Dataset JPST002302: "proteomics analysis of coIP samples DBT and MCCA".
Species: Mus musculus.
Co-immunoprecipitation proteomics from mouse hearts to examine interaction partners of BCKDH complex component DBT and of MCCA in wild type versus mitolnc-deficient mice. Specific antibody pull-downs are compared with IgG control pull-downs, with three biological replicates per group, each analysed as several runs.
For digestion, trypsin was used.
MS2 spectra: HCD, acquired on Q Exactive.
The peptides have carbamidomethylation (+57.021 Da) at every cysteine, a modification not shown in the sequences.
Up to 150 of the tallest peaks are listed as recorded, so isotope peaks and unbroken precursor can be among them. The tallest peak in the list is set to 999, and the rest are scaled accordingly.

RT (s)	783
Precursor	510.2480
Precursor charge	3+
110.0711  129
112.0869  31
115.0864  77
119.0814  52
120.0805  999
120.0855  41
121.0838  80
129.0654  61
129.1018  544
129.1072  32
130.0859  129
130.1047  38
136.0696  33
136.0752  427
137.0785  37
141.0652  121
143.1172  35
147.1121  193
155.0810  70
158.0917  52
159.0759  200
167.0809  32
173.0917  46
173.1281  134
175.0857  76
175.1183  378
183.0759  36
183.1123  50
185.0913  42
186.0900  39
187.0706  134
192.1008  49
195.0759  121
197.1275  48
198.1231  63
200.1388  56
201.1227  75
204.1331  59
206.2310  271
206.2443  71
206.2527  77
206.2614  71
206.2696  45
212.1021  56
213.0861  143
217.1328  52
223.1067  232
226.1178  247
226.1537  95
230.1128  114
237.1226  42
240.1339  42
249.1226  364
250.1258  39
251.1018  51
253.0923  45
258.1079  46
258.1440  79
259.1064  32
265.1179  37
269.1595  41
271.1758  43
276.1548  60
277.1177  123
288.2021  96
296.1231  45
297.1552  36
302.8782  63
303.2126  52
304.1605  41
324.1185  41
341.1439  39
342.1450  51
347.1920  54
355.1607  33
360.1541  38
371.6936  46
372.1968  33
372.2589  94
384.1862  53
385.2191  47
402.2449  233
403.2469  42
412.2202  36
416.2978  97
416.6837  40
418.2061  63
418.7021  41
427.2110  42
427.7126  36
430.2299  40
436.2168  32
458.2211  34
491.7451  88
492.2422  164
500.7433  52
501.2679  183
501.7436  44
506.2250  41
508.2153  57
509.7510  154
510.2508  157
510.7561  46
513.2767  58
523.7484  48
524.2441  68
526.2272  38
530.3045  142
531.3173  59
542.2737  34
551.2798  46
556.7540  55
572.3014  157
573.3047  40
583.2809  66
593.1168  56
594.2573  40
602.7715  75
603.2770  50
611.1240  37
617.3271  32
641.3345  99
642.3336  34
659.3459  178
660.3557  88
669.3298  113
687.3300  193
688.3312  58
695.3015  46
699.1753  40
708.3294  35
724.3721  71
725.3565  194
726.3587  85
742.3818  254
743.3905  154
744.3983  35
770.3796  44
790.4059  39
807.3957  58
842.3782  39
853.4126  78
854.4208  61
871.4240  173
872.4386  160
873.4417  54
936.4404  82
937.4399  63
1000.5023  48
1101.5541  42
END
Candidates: {"LSYTQQ[+0.9840]M[+15.9949]EDLKR": "likely, 65%", "LSYTQ[+0.9840]QM[+15.9949]EDLKR": "unlikely, 10%"}
Identified fragments under the best match: 175.1183 is y1 | 416.2978 is y3 | 531.3173 is y4 | 807.3957 is y6 | 936.4404 is y7 | 583.2809 is y9²⁺ | 708.3294 is y11²⁺ | 201.1227 is b2 | 158.0917 is y1-NH3 | 200.1388 is y3-NH3²⁺ | 872.4386 is y7-CH4SO | 1000.5023 is y8-CH4SO | 523.7484 is y8-H2O²⁺ | 524.2441 is y8-NH3²⁺ | 1101.5541 is y9-CH4SO | 551.2798 is y9-CH4SO²⁺ | 183.1123 is b2-H2O | 173.1281 is a2 | 112.0869 is imm R-NH3 | 136.0752 is imm Y | 137.0785 is imm Y isotope | 873.4417 is y7-CH4SO isotope | 937.4399 is y7 isotope